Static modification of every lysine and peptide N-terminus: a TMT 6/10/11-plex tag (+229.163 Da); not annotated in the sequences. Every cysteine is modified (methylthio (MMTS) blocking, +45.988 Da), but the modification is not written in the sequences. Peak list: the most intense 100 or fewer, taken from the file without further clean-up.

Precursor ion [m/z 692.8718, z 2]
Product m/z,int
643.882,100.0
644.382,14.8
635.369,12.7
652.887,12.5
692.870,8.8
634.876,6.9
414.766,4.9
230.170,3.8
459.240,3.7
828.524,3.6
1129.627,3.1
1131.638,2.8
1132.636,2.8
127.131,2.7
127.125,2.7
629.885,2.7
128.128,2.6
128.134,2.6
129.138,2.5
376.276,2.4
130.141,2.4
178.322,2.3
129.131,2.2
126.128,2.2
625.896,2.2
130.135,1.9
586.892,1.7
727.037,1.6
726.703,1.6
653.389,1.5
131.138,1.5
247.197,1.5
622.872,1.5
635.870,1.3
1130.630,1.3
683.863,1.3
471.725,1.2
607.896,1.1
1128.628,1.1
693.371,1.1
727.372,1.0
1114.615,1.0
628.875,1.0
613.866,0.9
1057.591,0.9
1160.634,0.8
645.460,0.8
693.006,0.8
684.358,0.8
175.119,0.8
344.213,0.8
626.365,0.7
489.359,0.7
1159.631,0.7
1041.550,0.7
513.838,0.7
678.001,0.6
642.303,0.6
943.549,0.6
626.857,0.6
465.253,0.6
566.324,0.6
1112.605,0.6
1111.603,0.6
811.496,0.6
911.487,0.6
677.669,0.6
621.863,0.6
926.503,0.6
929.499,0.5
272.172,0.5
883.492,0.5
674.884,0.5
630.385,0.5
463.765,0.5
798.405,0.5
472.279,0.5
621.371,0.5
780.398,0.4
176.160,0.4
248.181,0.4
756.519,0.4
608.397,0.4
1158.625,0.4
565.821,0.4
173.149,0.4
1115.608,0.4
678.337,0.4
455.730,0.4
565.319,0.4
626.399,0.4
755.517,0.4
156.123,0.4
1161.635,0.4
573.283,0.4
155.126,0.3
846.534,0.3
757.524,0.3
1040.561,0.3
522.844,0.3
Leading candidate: NDGGS(ph)RIK, good, 90%
Mods: phosphorylation on S5; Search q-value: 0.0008; Source protein: Titin (Ttn, A2ASS6); Position in protein: 15402-15409; Observed mass: 1383.729 Da
Peaks accounted for:
643.882 → precursor-H3PO4²⁺
644.382 → precursor-H3PO4²⁺ isotope
692.870 → precursor²⁺
414.766 → y6-H3PO4²⁺
230.170 → cleaved tag
459.240 → b2
828.524 → y6-H3PO4
127.131 → tag reporter
127.125 → tag reporter
128.128 → tag reporter
128.134 → tag reporter
129.138 → tag reporter
376.276 → y1
130.141 → tag reporter
129.131 → tag reporter
126.128 → tag reporter
130.135 → tag reporter
131.138 → tag reporter
683.863 → precursor-H2O²⁺
693.371 → precursor²⁺ isotope
645.460 → y3
684.358 → precursor-H2O²⁺ isotope
344.213 → b1
489.359 → y2
1041.550 → y7
642.303 → b5-H3PO4
943.549 → y7-H3PO4
911.487 → b7-H3PO4
926.503 → y6
798.405 → b6-H3PO4
472.279 → y7-H3PO4²⁺
573.283 → b4

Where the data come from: This one is from Mus musculus. Recorded for this sample: strain: C57BL/6J; material: quadriceps muscle; extract: TiO2 phosphopeptide enrichment (acetyl-lysine flow-through); sex: male; mixed groups: young, aged, aged + Corylin, pooled reference. The digestion used trypsin. Instrument: Orbitrap Fusion Lumos.